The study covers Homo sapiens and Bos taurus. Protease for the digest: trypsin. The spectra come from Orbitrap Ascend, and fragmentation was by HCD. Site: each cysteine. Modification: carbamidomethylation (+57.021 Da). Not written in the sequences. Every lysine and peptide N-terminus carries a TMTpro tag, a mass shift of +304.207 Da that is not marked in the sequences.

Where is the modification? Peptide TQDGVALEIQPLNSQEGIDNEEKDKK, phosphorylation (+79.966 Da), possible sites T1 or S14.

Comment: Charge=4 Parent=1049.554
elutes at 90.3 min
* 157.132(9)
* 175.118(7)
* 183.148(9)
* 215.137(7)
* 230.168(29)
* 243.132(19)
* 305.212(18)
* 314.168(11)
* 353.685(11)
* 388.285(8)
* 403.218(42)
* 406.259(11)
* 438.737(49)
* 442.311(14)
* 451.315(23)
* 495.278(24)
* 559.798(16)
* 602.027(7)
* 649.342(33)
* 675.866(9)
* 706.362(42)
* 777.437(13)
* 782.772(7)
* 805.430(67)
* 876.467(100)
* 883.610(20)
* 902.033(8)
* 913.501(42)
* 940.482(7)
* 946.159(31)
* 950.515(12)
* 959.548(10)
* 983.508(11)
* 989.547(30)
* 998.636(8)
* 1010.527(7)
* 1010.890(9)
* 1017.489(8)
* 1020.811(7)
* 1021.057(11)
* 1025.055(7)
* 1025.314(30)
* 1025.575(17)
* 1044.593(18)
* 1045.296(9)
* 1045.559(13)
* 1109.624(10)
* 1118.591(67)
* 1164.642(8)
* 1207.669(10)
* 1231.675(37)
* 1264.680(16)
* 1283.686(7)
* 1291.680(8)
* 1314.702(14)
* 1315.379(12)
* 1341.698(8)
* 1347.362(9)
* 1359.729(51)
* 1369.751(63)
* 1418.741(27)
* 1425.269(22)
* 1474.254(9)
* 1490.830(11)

What is seen for b5 at 805.430, b6 at 876.467 and b8 at 1118.591 fits S14 and does not fit T1. The peptide is TQDGVALEIQPLNS(+79.97)QEGIDNEEKDKK, with the modification on S14.

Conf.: 99%
Labelled peaks: 215.14 [int LE-CO] | 243.13 [int LE] | 305.21 [tag ion] | 314.17 [int ALE] | 406.26 [b1] | 442.31 [y2++] | 451.32 [y1] | 649.34 [b3] | 706.36 [b4] | 777.44 [a5] | 805.43 [b5] | 876.47 [b6] | 883.61 [y2] | 902.03 [y7++] | 946.16 [y16+++] | 959.55 [y8++] | 989.55 [b7] | 998.64 [y3] | 1025.06 [precursor-H3PO4++++] | 1025.31 [precursor-H3PO4++++ isotope] | 1044.59 [y10++] | 1045.30 [precursor-NH3++++] | 1118.59 [b8] | 1164.64 [y12-NH3++] | 1207.67 [y13-H3PO4++] | 1231.68 [b9] | 1264.68 [y14-H3PO4++] | 1359.73 [b10] | 1369.75 [y16-H3PO4++] | 1418.74 [y16++] | 1474.25 [y17-NH3++]